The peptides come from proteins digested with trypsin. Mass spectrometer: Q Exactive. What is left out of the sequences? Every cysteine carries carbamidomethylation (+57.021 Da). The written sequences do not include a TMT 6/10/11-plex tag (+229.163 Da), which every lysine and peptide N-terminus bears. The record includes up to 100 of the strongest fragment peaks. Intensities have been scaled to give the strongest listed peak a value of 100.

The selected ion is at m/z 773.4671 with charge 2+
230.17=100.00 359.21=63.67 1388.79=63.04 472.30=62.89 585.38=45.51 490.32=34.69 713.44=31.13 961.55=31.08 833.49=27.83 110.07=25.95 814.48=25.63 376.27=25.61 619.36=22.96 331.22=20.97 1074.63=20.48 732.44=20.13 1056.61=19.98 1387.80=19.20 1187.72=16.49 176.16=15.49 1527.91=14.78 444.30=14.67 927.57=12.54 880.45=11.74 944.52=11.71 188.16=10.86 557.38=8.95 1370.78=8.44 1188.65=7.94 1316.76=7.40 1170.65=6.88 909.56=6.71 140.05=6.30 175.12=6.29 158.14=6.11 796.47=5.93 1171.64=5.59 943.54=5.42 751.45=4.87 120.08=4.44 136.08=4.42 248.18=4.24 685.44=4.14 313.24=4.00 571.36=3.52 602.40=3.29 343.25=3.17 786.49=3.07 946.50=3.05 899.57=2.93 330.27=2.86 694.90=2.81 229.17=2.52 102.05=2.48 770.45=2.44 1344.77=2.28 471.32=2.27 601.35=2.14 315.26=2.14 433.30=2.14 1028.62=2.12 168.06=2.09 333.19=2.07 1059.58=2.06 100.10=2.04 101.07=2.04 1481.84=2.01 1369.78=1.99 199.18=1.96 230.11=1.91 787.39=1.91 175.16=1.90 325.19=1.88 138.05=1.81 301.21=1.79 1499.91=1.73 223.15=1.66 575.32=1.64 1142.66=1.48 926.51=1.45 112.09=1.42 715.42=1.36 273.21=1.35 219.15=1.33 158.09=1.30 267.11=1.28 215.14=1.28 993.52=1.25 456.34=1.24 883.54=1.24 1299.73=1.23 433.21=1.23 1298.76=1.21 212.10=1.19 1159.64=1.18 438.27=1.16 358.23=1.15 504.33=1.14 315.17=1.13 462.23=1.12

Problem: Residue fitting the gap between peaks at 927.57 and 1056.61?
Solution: The gap equals 129.04 and corresponds to glutamate (E), which has a residue mass of 129.04.

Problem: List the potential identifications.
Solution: {"ELIQTLENK": 0.99}

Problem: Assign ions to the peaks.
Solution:
y1	376.27
y2	490.32
y3	619.36
y4	732.44
y5	833.49
y6	961.55
y7	1074.63
y8	1187.72
b1	359.21
b2	472.30
b3	585.38
b4	713.44
b5	814.48
b6	927.57
b7	1056.61
b8	1170.65
y3-18	601.35
y4-17	715.42
y6-18	943.54
y6-17	944.52
b5-18	796.47
b6-18	909.56
a1	331.22
a2	444.30
a3	557.38
a4	685.44
a5	786.49
a6	899.57
a7	1028.62
a8	1142.66
QT-18 internal	212.10
TL internal	215.14
QT internal	230.11
Q immonium	101.07
E immonium	102.05
tag ion	230.17

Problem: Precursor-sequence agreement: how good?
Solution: Taking 773.4663 as the calculated m/z, the error equals +1.1 ppm.

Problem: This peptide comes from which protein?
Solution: ZZ-type domain-containing protein (NEMVEDRAFT_v1g85254, A7RKW6), residues 424 to 432.

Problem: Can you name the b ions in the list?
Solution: b1, b2, b3, b4, b5, b6, b7 and b8.

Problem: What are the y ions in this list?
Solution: y1, y2, y3, y4, y5, y6, y7 and y8.